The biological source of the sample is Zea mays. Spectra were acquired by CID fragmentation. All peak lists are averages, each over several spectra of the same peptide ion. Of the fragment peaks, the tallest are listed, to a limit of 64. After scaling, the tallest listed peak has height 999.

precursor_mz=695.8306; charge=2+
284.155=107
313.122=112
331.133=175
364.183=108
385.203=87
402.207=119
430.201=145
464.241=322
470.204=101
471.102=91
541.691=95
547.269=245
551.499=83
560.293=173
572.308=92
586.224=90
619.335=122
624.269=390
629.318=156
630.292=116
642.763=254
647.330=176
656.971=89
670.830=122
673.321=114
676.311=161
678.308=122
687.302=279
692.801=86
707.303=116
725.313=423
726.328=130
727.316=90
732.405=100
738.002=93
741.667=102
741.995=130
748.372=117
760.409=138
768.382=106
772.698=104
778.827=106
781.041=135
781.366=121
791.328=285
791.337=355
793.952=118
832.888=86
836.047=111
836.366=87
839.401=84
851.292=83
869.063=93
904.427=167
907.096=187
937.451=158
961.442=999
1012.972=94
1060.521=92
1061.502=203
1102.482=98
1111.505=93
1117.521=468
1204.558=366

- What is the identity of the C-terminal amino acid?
  R, arginine.

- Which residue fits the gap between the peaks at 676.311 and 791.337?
  The gap amounts to 115.026; the matching residue is aspartate (D) at residue mass 115.027.

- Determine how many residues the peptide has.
  11 residues long.

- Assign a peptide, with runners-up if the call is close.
  WSGVGIDEWWR
Confidence: 99%

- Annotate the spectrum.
  b3-H2O at 313.122, b3 at 331.133, int VGID at 385.203, a4 at 402.207, b4 at 430.201, y3 at 547.269, y4 at 676.311, precursor-NH3²⁺ at 687.302, y5 at 791.337, y6 at 904.427, y7 at 961.442, y8 at 1060.521, y9 at 1117.521, y10 at 1204.558

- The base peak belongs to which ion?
  You are looking at y7 at m/z 961.442, which corresponds to the last 7 residues (GIDEWWR), charge 1+.

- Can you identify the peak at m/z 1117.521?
  m/z 1117.521 is labelled y9, which refers to the last 9 residues (GVGIDEWWR), charge 1+.

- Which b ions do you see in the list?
  b3 and b4.

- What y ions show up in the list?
  y3, y4, y5, y6, y7, y8, y9 and y10.